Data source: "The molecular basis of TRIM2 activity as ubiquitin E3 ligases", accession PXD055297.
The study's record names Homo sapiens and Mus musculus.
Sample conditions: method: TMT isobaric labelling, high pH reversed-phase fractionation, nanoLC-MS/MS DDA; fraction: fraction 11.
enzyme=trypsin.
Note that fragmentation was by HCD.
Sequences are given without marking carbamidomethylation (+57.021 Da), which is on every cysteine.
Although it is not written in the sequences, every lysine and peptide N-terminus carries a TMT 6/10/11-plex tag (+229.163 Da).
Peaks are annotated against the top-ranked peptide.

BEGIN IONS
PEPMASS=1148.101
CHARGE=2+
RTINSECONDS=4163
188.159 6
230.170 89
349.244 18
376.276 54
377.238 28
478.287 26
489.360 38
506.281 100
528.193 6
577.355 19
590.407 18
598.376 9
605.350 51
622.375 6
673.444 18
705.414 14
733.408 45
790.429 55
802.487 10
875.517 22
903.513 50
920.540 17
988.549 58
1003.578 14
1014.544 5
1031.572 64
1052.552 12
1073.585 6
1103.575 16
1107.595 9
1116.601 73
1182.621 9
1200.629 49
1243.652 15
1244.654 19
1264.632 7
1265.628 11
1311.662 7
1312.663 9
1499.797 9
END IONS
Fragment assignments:
y(1)	376.276
y(2)	489.360
y(3)	590.407
y(7)	1052.552
y(9)	1264.632
b(1)	377.238
b(2)	506.281
b(3)	605.350
b(4)	733.408
b(5)	790.429
b(6)	903.513
b(7)	1031.572
b(9)	1243.652
y(4)-CH4SO	673.444
y(5)-CH4SO	802.487
y(7)-CH4SO	988.549
y(8)-CH4SO	1103.575
y(9)-CH4SO	1200.629
b(7)-NH3	1014.544
a(1)	349.244
a(2)	478.287
a(3)	577.355
a(4)	705.414
a(6)	875.517
a(7)	1003.578
internal-PN(deam)GEE	528.193
tag ion	230.170
b(9) M+1	1244.654
y(9) M+1	1265.628
Likeliest peptide: FEVQGLQPN(deam)GEEM(ox)TLK (confidence 98%)
Calculated mass: 2294.1870 Da | Share of listed intensity explained: 85% | Bonds covered: 11 of 15 | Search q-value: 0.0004 | Precursor neutral mass: 2294.187 Da